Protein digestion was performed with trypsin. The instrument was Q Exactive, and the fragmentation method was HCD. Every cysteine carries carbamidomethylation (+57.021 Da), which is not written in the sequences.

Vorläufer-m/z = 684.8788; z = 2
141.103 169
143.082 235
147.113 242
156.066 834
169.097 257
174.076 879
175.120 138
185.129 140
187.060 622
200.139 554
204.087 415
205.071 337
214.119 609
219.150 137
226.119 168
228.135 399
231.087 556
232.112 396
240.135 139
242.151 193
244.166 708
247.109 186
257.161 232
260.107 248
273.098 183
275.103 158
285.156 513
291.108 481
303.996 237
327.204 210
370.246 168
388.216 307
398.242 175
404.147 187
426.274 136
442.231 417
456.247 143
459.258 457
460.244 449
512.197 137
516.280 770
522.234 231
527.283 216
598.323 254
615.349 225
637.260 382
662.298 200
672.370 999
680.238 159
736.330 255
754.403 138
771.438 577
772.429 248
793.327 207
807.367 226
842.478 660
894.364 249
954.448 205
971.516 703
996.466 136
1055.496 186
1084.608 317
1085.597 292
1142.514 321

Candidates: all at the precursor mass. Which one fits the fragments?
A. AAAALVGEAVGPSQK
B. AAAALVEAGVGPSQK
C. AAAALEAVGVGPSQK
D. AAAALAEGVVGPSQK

Select C (AAAALEAVGVGPSQK).

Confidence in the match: 0.99
Fragment ions: 147.113 -> y_1, 459.258 -> y_4, 516.280 -> y_5, 615.349 -> y_6, 672.370 -> y_7, 771.438 -> y_8, 842.478 -> y_9, 971.516 -> y_10, 1084.608 -> y_11, 143.082 -> b_2, 214.119 -> b_3, 285.156 -> b_4, 398.242 -> b_5, 527.283 -> b_6, 598.323 -> b_7, 257.161 -> y_2-H2O, 442.231 -> y_4-NH3, 370.246 -> a_5, 327.204 -> int(AAAL)
Looks chimeric with: NLSTFAVDGGTCK, charge 2, m/z 685.32; its peaks: 228.135 -> b_2, 522.234 -> y_5, 637.260 -> y_6, 736.330 -> y_7, 807.367 -> y_8, 1142.514 -> y_11